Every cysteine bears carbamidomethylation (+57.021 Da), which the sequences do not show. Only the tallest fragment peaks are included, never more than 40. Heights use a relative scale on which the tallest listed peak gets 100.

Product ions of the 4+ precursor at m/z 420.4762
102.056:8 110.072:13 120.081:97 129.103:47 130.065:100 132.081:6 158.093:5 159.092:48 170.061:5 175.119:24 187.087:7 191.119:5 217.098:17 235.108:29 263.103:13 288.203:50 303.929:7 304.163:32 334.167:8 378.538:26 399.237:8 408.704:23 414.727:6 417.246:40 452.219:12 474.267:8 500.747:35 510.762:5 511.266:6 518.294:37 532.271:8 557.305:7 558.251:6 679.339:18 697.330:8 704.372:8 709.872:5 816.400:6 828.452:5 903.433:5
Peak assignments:
102.056 Imm-E
120.081 Imm-F
158.093 y1-NH3+
159.092 Imm-W
175.119 y1+
235.108 internal-DF-CO
263.103 internal-DF
288.203 y2+
399.237 y3-H2O+
414.727 b7++
417.246 y3+
518.294 y4+
704.372 y5+
828.452 b7+
Top candidate: LKDKEVDFWTELR
Probability correct: 99%
Chemical formula: C77H119N19O23
Precursor mass error: +1.8 ppm
Neutral mass: 1677.876 Da
Residues whose order the peaks leave open: L1-D7

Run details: The biological source of the sample is Mus musculus. The sample: genotype: wild type; health: healthy. Protein digestion was performed with trypsin. Peptides were fragmented with HCD and the spectra were recorded on Q Exactive HF-X.